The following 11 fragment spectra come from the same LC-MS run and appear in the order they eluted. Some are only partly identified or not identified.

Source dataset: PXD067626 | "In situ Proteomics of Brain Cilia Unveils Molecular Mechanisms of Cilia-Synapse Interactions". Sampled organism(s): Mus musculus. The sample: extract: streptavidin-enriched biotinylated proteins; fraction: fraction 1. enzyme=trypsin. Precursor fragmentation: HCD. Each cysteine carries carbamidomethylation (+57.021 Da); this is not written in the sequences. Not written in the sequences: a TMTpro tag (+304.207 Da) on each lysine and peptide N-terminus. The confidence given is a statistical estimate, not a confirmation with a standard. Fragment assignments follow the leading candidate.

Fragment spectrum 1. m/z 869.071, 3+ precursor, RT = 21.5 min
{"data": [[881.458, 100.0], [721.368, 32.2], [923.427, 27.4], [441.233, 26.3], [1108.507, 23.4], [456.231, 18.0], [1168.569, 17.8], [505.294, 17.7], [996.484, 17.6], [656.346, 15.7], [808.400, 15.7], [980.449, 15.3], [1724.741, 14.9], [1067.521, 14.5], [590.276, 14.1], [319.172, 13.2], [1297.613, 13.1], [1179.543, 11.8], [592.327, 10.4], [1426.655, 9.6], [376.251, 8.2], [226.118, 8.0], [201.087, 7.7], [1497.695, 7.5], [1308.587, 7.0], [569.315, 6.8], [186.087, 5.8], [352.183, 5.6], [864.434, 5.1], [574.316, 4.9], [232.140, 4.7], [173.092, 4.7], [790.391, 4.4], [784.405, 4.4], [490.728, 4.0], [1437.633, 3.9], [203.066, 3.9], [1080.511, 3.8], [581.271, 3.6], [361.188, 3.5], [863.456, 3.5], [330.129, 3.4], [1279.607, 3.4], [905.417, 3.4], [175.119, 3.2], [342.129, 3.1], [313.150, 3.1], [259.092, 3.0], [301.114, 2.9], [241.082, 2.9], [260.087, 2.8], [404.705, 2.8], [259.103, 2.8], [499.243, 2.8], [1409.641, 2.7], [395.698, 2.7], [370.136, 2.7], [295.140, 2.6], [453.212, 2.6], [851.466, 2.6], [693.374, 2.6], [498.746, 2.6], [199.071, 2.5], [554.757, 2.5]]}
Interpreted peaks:
- 175.119: y1
- 232.140: y2
- 319.172: y3
- 456.231: y4
- 569.315: y5
- 656.346: y6
- 784.405: y7
- 881.458: y8
- 441.233: y8++
- 996.484: y9
- 498.746: y9++
- 1067.521: y10
- 1168.569: y11
- 1297.613: y12
- 1426.655: y13
- 1497.695: y14
- 376.251: b1
- 505.294: b2
- 592.327: b3
- 721.368: b4
- 808.400: b5
- 923.427: b6
- 980.449: b7
- 1108.507: b8
- 1179.543: b9
- 1308.587: b10
- 1437.633: b11
- 1724.741: b14
- 864.434: y8-NH3
- 1279.607: y12-H2O
- 574.316: b3-H2O
- 790.391: b5-H2O
- 905.417: b6-H2O
- 693.374: a4
- 1080.511: a8
- 1409.641: a11
- 173.092: TA internal
- 186.087: GQ internal
- 201.087: AE internal
- 203.066: SD internal
- 226.118: PQ internal
- 241.082: EE-H2O internal
- 259.092: EE internal
- 260.087: SDG internal
- 295.140: PQS-H2O internal
- 301.114: DGQ internal
- 313.150: PQS internal
- 330.129: AEE internal
- 499.243: y9++ 13C
Candidate: AESESDGQAEETADPQSLHSGR (prob. 0.99)

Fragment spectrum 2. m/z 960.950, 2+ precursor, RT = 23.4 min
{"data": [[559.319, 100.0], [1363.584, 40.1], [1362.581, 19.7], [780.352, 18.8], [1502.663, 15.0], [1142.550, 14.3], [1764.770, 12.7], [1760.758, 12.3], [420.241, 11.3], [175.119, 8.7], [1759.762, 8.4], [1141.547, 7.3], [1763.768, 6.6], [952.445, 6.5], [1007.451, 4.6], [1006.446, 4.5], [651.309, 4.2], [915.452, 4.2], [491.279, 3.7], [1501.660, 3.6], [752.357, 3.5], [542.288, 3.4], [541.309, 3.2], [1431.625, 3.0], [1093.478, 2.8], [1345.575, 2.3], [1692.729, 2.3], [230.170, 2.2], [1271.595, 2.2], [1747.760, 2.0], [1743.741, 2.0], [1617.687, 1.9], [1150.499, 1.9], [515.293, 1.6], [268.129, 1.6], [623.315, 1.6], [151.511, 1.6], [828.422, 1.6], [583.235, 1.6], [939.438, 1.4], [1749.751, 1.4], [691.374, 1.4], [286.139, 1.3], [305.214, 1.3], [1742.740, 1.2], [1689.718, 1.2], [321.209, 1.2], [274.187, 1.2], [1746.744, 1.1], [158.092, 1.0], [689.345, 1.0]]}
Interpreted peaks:
- 175.119: y1
- 274.187: y2
- 559.319: y5
- 828.422: y8
- 915.452: y9
- 1141.547: y11
- 1501.660: y14
- 420.241: b1
- 491.279: b2
- 651.309: b3
- 780.352: b4
- 1006.446: b6
- 1093.478: b7
- 1150.499: b8
- 1362.581: b10
- 158.092: y1-NH3
- 541.309: y5-H2O
- 542.288: y5-NH3
- 623.315: a3
- 752.357: a4
- 952.445: precursor-NH3++
- 268.129: PST-H2O internal
- 286.139: PST internal
- 583.235: PESGPD internal
- 305.214: whole tag
- 1007.451: b6 13C
Candidate: DACEPESGPDPSTVR (prob. 0.99)

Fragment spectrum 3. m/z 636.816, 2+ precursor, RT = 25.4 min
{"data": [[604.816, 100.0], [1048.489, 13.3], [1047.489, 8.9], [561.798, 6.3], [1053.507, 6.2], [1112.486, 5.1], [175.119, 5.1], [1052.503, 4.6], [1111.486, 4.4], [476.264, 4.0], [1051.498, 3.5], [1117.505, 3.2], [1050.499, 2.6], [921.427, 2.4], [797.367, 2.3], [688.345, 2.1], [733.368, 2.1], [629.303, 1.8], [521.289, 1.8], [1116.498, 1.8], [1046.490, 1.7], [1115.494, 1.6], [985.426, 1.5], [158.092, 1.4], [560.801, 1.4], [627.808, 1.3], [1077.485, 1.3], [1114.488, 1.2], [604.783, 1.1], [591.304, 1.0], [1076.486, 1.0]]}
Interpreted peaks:
- 175.119: y1
- 476.264: y4
- 521.289: b2
- 797.367: b4
- 985.426: b6
- 158.092: y1-NH3
- 688.345: y6-CH4SO
- 733.368: b4-CH4SO
- 921.427: b6-CH4SO
- 604.816: precursor-CH4SO++
- 627.808: precursor-H2O++
Candidate: SEM(+15.99)EMGLR (prob. 0.90)

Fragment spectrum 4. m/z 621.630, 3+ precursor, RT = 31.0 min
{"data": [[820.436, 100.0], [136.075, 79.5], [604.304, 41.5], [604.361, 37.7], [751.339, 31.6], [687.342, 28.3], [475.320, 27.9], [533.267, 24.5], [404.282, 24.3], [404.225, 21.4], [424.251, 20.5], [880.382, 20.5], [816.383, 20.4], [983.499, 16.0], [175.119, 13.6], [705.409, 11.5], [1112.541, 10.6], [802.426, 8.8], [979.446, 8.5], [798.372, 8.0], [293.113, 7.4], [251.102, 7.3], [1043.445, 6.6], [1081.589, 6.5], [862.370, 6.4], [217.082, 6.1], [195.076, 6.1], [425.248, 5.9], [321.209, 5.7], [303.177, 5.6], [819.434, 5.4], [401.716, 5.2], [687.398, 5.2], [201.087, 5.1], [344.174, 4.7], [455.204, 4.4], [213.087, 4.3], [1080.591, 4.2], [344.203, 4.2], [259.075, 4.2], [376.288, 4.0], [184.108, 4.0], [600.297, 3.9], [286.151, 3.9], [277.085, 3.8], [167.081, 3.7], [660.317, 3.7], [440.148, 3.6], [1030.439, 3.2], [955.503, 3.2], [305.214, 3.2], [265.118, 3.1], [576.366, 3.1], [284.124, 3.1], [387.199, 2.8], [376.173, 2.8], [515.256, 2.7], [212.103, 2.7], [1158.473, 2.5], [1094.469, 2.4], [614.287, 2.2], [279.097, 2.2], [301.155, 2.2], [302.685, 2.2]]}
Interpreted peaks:
- 175.119: y1
- 303.177: y2
- 404.225: y3
- 533.267: y4
- 604.304: y5
- 751.339: y6
- 376.173: y6++
- 880.382: y7
- 1043.445: y8
- 1158.473: y9
- 404.282: b1
- 475.320: b2
- 604.361: b3
- 705.409: b4
- 820.436: b5
- 983.499: b6
- 1112.541: b7
- 286.151: y2-NH3
- 387.199: y3-NH3
- 515.256: y4-H2O
- 687.342: y6-CH4SO
- 344.174: y6-CH4SO++
- 816.383: y7-CH4SO
- 862.370: y7-H2O
- 979.446: y8-CH4SO
- 1094.469: y9-CH4SO
- 687.398: b4-H2O
- 802.426: b5-H2O
- 376.288: a1
- 576.366: a3
- 955.503: a6
- 600.297: precursor-CH4SO+++
- 201.087: AE internal
- 217.082: TD internal
- 251.102: DY-CO internal
- 259.075: EM(+15.99)-H2O internal
- 265.118: YE-CO internal
- 277.085: EM(+15.99) internal
- 279.097: DY internal
- 293.113: YE internal
- 440.148: YEM(+15.99) internal
- 136.075: imm(Y)
- 305.214: whole tag
Candidate: VAETDYEM(+15.99)AETQR (prob. 0.99)

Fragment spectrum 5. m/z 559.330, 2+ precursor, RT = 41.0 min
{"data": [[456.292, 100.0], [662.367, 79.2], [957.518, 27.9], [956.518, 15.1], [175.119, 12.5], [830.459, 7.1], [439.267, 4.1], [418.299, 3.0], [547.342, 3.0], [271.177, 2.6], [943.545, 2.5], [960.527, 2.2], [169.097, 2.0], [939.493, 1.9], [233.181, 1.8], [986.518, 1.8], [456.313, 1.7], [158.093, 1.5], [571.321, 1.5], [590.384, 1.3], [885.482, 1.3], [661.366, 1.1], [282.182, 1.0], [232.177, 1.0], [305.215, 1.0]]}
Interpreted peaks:
- 175.119: y1
- 456.292: y4
- 571.321: y5
- 418.299: b1
- 547.342: b2
- 662.367: b3
- 830.459: b5
- 943.545: b6
- 158.093: y1-NH3
- 271.177: y2-NH3
- 439.267: y4-NH3
- 169.097: PA internal
- 282.182: PAI internal
- 305.215: whole tag
Candidate: LEDPAIR (prob. 0.70); else LEDPALR (prob. 0.30)
These differ only by I and L, which have the same mass.

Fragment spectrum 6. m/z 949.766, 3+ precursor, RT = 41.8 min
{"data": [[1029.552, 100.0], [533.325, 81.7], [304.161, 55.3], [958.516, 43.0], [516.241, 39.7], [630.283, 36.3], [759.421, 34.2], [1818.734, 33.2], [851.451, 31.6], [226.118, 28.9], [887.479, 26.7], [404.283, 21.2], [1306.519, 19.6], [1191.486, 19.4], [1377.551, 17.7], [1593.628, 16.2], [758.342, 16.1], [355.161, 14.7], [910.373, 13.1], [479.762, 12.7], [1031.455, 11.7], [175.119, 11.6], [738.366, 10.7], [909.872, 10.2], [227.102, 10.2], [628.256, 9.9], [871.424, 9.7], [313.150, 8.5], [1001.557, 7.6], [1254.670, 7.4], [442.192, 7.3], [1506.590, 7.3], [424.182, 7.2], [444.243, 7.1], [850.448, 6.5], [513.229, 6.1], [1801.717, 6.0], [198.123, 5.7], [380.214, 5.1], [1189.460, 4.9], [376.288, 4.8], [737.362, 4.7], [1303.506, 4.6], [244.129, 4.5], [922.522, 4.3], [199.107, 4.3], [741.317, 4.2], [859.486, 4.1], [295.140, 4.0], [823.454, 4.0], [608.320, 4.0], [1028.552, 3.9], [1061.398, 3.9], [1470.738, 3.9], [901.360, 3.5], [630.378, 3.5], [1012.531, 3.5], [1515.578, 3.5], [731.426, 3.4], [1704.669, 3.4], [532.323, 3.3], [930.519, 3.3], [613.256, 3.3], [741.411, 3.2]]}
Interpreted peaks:
- 175.119: y1
- 304.161: y2
- 516.241: y4
- 630.283: y5
- 758.342: y6
- 871.424: y7
- 1031.455: y8
- 1191.486: y9
- 1306.519: y10
- 1377.551: y11
- 1506.590: y12
- 1593.628: y13
- 1818.734: y15
- 909.872: y15++
- 404.283: b1
- 533.325: b2
- 630.378: b3
- 759.421: b4
- 887.479: b5
- 958.516: b6
- 1029.552: b7
- 1254.670: b9
- 1470.738: b11
- 613.256: y5-NH3
- 741.317: y6-NH3
- 1704.669: y14-NH3
- 1801.717: y15-NH3
- 901.360: y15-NH3++
- 741.411: b4-H2O
- 1012.531: b7-NH3
- 376.288: a1
- 731.426: a4
- 859.486: a5
- 930.519: a6
- 1001.557: a7
- 198.123: PQ-CO internal
- 199.107: EP-CO internal
- 226.118: PQ internal
- 227.102: EP internal
- 295.140: PQS-H2O internal
- 313.150: PQS internal
- 355.161: PEQ internal
- 442.192: PQSE internal
- 513.229: PQSEA internal
- 628.256: PQSEAD internal
- 910.373: y15++ 13C
Candidate: VEPEQAAPQSEADCCLQNPDER (prob. 0.99)

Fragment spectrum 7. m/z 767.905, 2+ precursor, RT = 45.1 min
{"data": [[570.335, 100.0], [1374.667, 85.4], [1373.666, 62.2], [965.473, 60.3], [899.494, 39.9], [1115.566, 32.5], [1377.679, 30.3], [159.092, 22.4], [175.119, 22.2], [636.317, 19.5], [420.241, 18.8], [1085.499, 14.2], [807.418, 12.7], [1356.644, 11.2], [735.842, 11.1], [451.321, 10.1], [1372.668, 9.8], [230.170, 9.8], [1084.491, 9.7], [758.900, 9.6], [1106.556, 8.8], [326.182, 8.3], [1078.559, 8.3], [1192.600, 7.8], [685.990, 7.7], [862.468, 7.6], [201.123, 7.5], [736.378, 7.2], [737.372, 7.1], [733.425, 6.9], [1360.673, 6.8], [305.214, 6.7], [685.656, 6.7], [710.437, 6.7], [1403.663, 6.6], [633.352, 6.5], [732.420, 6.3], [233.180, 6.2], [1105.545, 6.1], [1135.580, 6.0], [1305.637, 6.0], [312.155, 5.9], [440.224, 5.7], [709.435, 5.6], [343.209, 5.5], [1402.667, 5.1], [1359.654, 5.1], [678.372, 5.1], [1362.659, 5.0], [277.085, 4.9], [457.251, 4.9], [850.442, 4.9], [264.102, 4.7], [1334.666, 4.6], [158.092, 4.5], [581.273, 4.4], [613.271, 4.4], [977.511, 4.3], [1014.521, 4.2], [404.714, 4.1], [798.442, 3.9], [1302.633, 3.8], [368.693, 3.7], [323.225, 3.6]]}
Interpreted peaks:
- 175.119: y1
- 343.209: y3
- 457.251: y5
- 570.335: y6
- 798.442: y8
- 899.494: y9
- 1014.521: y10
- 1115.566: y11
- 420.241: b1
- 636.317: b3
- 850.442: b5
- 965.473: b6
- 1078.559: b7
- 1135.580: b8
- 1192.600: b9
- 158.092: y1-NH3
- 326.182: y3-NH3
- 440.224: y5-NH3
- 758.900: precursor-H2O++
- 305.214: whole tag
Candidate: DTDTLDLGGPAR (prob. 0.99)

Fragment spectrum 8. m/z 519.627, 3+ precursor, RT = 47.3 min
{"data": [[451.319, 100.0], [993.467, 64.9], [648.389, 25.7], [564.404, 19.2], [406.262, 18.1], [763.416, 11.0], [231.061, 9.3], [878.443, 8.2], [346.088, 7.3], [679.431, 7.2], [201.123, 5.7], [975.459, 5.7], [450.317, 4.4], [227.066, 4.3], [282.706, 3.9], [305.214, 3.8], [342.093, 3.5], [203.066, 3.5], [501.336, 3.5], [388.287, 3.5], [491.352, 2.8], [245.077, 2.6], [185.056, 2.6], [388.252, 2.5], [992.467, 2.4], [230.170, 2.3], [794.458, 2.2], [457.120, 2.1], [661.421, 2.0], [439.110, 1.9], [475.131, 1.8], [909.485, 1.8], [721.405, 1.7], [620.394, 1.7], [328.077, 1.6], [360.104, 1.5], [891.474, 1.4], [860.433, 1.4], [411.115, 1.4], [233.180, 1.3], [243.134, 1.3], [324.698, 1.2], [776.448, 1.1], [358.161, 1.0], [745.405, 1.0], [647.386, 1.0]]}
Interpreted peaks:
- 451.319: y1
- 564.404: y2
- 282.706: y2++
- 679.431: y3
- 794.458: y4
- 909.485: y5
- 406.262: b1
- 648.389: b3
- 763.416: b4
- 878.443: b5
- 993.467: b6
- 661.421: y3-H2O
- 776.448: y4-H2O
- 891.474: y5-H2O
- 501.336: b2-H2O
- 745.405: b4-H2O
- 860.433: b5-H2O
- 975.459: b6-H2O
- 491.352: a2
- 620.394: a3
- 203.066: DD-CO internal
- 227.066: ED-H2O internal
- 231.061: DD internal
- 243.134: IE internal
- 245.077: ED internal
- 342.093: EDD-H2O internal
- 346.088: DDD internal
- 358.161: IED internal
- 360.104: EDD internal
- 475.131: EDDD internal
- 305.214: whole tag
Candidate: TIEDDDLK (prob. 0.99)

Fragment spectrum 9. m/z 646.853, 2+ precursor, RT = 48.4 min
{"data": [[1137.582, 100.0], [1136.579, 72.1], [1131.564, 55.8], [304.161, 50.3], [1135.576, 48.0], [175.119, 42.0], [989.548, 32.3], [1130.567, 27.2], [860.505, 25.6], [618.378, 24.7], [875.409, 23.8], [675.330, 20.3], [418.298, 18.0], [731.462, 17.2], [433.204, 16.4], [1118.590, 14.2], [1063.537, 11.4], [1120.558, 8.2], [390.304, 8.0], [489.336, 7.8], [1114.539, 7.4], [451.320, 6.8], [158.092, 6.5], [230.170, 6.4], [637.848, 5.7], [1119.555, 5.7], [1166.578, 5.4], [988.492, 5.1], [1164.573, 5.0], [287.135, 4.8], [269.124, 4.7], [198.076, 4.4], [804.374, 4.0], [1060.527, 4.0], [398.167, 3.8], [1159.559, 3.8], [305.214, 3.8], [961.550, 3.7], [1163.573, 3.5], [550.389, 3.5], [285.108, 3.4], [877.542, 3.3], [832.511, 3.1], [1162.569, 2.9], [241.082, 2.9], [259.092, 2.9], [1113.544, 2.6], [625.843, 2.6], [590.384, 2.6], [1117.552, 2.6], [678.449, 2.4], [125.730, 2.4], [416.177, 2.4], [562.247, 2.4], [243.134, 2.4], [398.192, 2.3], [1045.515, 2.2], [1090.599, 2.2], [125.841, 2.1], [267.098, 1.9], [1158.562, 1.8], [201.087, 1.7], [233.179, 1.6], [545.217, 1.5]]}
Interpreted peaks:
- 175.119: y1
- 304.161: y2
- 433.204: y3
- 562.247: y4
- 675.330: y5
- 804.374: y6
- 875.409: y7
- 418.298: b1
- 489.336: b2
- 618.378: b3
- 731.462: b4
- 860.505: b5
- 989.548: b6
- 1118.590: b7
- 158.092: y1-NH3
- 287.135: y2-NH3
- 416.177: y3-NH3
- 545.217: y4-NH3
- 390.304: a1
- 590.384: a3
- 832.511: a5
- 961.550: a6
- 1090.599: a7
- 637.848: precursor-H2O++
- 201.087: AE internal
- 241.082: EE-H2O internal
- 243.134: EL internal
- 259.092: EE internal
- 305.214: whole tag
Candidate: IAELEEER (prob. 0.99)

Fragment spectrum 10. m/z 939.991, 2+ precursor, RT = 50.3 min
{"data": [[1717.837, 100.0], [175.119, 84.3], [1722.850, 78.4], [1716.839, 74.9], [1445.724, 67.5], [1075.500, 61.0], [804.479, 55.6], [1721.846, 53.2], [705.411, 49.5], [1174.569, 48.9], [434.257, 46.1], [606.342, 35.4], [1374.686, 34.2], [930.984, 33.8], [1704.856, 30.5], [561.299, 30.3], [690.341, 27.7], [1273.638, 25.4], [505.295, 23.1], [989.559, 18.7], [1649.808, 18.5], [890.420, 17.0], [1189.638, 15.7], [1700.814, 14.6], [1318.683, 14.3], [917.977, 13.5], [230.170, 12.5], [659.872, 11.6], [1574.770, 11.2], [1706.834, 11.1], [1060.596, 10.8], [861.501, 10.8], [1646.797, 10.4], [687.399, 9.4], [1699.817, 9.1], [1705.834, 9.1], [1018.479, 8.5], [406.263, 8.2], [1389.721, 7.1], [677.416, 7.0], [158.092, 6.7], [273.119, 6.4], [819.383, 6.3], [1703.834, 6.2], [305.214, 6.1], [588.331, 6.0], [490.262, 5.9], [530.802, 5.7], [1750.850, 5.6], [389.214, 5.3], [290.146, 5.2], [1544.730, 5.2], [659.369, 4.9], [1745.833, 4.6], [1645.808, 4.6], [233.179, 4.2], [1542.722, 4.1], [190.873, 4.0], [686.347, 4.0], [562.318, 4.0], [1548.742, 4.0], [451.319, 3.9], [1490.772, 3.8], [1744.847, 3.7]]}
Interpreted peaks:
- 175.119: y1
- 290.146: y2
- 389.214: y3
- 490.262: y4
- 561.299: y5
- 690.341: y6
- 819.383: y7
- 890.420: y8
- 1018.479: y9
- 1075.500: y10
- 1174.569: y11
- 1273.638: y12
- 1374.686: y13
- 1445.724: y14
- 434.257: b1
- 505.295: b2
- 606.342: b3
- 705.411: b4
- 804.479: b5
- 861.501: b6
- 989.559: b7
- 1060.596: b8
- 1189.638: b9
- 1318.683: b10
- 1389.721: b11
- 1490.772: b12
- 1704.856: b14
- 158.092: y1-NH3
- 273.119: y2-NH3
- 588.331: b3-H2O
- 687.399: b4-H2O
- 406.263: a1
- 677.416: a4
- 930.984: precursor-H2O++
- 305.214: whole tag
Candidate: EATVVGQAEEATVDR (prob. 0.99)

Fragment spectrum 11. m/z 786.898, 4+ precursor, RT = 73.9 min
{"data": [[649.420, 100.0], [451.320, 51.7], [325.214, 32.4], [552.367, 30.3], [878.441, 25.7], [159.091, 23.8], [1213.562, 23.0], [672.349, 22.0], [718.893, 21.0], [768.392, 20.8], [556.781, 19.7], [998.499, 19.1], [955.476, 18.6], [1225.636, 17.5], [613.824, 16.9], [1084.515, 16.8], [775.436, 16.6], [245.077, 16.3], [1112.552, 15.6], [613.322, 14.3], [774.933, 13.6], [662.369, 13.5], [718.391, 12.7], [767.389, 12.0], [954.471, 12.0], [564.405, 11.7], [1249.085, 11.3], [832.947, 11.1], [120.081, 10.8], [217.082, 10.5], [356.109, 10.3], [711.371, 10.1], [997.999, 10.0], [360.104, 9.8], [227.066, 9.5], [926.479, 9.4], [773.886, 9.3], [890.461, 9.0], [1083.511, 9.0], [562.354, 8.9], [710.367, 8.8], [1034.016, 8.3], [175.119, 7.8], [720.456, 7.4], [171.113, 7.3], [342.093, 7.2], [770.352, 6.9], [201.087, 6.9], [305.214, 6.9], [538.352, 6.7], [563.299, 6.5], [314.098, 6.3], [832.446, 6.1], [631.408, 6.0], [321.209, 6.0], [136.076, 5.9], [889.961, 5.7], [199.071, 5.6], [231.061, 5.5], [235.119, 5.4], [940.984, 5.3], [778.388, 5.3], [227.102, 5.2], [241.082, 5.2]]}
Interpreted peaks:
- 451.320: y1
- 552.367: y2
- 649.420: y3
- 325.214: y3++
- 720.456: y4
- 662.369: b3
- 878.441: b5
- 1112.552: b7
- 556.781: b7++
- 1225.636: b8
- 613.322: b8++
- 718.391: b10++
- 774.933: b11++
- 832.446: b12++
- 889.961: b13++
- 997.999: b15++
- 631.408: y3-H2O
- 199.071: SE-H2O internal
- 201.087: AE internal
- 217.082: SE internal
- 227.066: ED-H2O internal
- 227.102: EP internal
- 231.061: DD internal
- 235.119: PH internal
- 245.077: ED internal
- 342.093: EDD-H2O internal
- 360.104: EDD internal
- 305.214: whole tag
- 613.824: b8++ 13C
- 718.893: b10++ 13C
- 775.436: b11++ 13C
- 832.947: b12++ 13C
- 890.461: b13++ 13C
- 998.499: b15++ 13C
Candidate: IEDSEPHIPLIDDTDAEDDAPTK (prob. 0.99)